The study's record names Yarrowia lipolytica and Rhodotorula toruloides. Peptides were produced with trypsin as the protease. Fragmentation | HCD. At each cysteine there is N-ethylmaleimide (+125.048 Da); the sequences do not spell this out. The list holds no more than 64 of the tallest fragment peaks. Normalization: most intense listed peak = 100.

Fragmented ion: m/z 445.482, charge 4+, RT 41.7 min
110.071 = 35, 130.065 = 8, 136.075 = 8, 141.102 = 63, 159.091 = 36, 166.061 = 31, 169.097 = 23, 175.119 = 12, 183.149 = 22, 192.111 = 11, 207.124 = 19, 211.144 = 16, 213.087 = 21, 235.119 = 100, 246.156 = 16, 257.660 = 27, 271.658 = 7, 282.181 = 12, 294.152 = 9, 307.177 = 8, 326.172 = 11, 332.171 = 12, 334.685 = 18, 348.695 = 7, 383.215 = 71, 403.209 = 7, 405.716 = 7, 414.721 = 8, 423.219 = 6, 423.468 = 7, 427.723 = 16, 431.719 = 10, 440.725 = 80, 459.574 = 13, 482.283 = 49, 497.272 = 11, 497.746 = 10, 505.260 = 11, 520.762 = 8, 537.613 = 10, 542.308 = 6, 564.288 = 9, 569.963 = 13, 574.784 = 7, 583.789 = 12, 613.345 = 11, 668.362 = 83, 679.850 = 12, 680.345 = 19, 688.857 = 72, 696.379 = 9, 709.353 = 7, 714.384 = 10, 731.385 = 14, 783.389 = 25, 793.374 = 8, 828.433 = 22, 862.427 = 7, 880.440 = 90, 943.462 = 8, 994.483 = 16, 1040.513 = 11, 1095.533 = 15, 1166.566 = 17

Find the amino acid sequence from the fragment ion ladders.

The precursor's neutral mass is 1777.899 Da, given m/z 445.482 and charge 4+.

y-ion series, C-terminus onward, starting at 19.018 (water plus a proton):
y1 175.119: +156.101 = R
y2 246.156: +71.037 = A
y3 383.215: +137.059 = H
y4 482.283: +99.068 = V
y5 668.362: +186.079 = W
y6 783.389: +115.027 = D
y7 880.440: +97.051 = P
y8 994.483: +114.043 = N
y9 1095.533: +101.050 = T
y10 1166.566: +71.033 = A
Remaining mass between the last y ion and MH+: 612.34 = unidentified residues

b ladder, starting at 1.007 for a proton, read from the N-terminus:
b2 169.097: +168.090 = possibly A + P (order not shown)
b4 403.209: +234.112 = possibly A + Y, or F + S, or H + P (order not shown)
b6 613.345: +210.136 = possibly L/I + P (order not shown)

Partial sequence: {168.090}{234.112}{210.136}ATNPDWVHAR.

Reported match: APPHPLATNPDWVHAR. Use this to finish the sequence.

AP accounts for the 168.090 gap (calc. 168.090).
PH accounts for the 234.112 gap (calc. 234.112).
PL accounts for the 210.136 gap (calc. 210.137).
Peptide mass: 1777.901 Da (calculated).

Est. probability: 99%
Peak labels:
175.119,y1
246.156,y2
383.215,y3
192.111,y3++
482.283,y4
668.362,y5
334.685,y5++
783.389,y6
880.440,y7
440.725,y7++
294.152,y7+++
994.483,y8
497.746,y8++
1095.533,y9
1166.566,y10
583.789,y10++
688.857,y12++
459.574,y12+++
505.260,y13+++
537.613,y14+++
569.963,y15+++
427.723,y15++++
169.097,b2
403.209,b4
613.345,b6
307.177,b6++
326.172,y5-NH3++
862.427,y7-H2O
431.719,y7-H2O++
574.784,y10-H2O++
679.850,y12-H2O++
680.345,y12-NH3++
141.102,a2
183.149,int. PL-CO
207.124,int. PH-CO
211.144,int. PL
213.087,int. PD
235.119,int. PH
282.181,int. PLA
332.171,int. PPH
497.272,int. PLATN
542.308,int. PPHPL
110.071,immonium H
159.091,immonium W